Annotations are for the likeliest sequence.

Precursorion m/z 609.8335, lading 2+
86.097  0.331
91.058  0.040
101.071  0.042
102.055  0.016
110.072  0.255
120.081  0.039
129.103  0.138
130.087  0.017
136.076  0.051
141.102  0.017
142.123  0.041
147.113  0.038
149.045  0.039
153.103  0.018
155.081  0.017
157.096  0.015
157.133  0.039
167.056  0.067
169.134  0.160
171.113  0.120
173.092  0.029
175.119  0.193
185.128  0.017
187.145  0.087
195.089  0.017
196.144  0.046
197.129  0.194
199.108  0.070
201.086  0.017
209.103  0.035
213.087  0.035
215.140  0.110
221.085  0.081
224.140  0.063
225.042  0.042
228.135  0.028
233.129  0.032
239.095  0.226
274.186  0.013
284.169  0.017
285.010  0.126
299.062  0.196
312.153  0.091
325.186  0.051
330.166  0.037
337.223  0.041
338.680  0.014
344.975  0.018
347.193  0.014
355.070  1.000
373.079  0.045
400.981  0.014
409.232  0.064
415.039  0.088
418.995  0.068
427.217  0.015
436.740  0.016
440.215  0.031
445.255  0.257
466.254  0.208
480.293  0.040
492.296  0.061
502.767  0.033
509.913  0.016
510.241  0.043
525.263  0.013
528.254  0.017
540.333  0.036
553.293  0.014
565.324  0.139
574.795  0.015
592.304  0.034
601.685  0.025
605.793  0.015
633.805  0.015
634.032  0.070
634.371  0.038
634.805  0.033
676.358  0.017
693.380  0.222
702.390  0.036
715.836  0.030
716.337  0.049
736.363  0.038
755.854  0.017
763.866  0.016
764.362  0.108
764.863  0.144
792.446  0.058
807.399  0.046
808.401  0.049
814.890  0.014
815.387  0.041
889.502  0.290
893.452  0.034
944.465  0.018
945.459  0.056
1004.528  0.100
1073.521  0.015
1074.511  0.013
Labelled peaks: 175.119 -> y1 +R | 409.232 -> y3 +PH | 466.254 -> y4 +G | 565.324 -> y5 +V | 693.380 -> y6 +Q | 347.193 -> y6²⁺ | 792.446 -> y7 +V | 889.502 -> y8 +P | 445.255 -> y8²⁺ | 1004.528 -> y9 +D | 502.767 -> y9²⁺ | 553.293 -> y10²⁺ +T | 215.140 -> b2 +LT | 330.166 -> b3 +D | 427.217 -> b4 +P | 676.358 -> y6-NH3 | 338.680 -> y6-NH3²⁺ | 436.740 -> y8-NH3²⁺ | 197.129 -> b2-H2O | 312.153 -> b3-H2O | 187.145 -> a2 | 325.186 -> int(PVQ) | 440.215 -> int(DPVQ) | 86.097 -> imm(L/I) | 101.071 -> imm(Q) | 110.072 -> imm(H)
Possible peptides:
1) LTDPVQVGPHR (almost certain, 99%)
Elemental formula: C53H87N17O16
Theoretical neutral mass: 1217.6517 Da
Error: +0.6 ppm
Matched intensity: 39%
Bonds covered: 9 of 10
From protein: Serine-threonine protein kinase (AfsK-like) (FRAAL1820, Q0RPR0)
Position in protein: 15-25
Observed mass: 1217.652 Da
Residues the ladder does not order: P9-H10
Further peaks fit a co-eluting peptide: VPTPYGHQHAEDFVAR (3+), giving 492.296 -> y4 | 736.363 -> y6 | 807.399 -> y7 | 944.465 -> y8

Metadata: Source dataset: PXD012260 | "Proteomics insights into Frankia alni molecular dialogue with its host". The biological source of the sample is Frankia alni ACN14a. Conditions of this sample: strain: ACN14a. Cleaved with trypsin. Spectra from Q Exactive.